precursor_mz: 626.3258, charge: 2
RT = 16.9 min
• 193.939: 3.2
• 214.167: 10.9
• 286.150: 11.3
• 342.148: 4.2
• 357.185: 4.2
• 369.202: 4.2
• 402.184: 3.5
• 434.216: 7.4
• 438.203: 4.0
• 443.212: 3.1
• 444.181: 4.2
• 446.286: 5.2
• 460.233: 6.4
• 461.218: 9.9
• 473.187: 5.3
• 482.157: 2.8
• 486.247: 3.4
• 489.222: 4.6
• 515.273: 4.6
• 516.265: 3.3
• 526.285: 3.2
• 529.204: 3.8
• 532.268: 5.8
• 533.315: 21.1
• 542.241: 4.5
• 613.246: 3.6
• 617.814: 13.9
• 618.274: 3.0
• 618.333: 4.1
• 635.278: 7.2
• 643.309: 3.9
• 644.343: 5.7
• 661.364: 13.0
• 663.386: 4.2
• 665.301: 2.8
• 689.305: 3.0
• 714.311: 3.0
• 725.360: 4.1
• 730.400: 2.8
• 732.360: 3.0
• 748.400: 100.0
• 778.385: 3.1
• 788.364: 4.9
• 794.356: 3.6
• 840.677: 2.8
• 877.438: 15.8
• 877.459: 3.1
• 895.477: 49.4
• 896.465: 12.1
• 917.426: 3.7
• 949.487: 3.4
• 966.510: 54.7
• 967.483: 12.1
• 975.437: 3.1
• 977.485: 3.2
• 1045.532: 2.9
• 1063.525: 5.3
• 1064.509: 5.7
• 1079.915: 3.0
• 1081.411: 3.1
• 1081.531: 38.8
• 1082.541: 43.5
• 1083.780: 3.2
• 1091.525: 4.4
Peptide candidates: {"GLDAFSQSWIK": "99%"}
Chemical formula: C58H86N14O17 | Precursor error: +6.0 ppm | Share of listed intensity explained: 62% | Bond coverage: 6 of 10 | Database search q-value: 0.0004
Ions assigned:
mz,ion
532.268,y9-H2O++
533.315,y4
617.814,precursor-NH3++
644.343,y5-NH3
661.364,y5
730.400,y6-H2O
748.400,y6
788.364,b8-H2O
877.459,y7-H2O
895.477,y7
949.487,y8-NH3
966.510,y8
975.437,b9-NH3
1063.525,y9-H2O
1064.509,y9-NH3
1081.531,y9
1082.541,y9 13C

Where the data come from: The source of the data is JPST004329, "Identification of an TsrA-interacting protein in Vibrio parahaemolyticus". The study asks how the small protein TsrA represses the type III secretion system 2 regulator VtrB in Vibrio parahaemolyticus. His-tagged TsrA on Ni-NTA beads was incubated with bacterial lysate, and a co-purifying band of about 17 kDa was cut from an SDS-PAGE gel and identified by LC-MS/MS. Digestion of the proteins employed trypsin.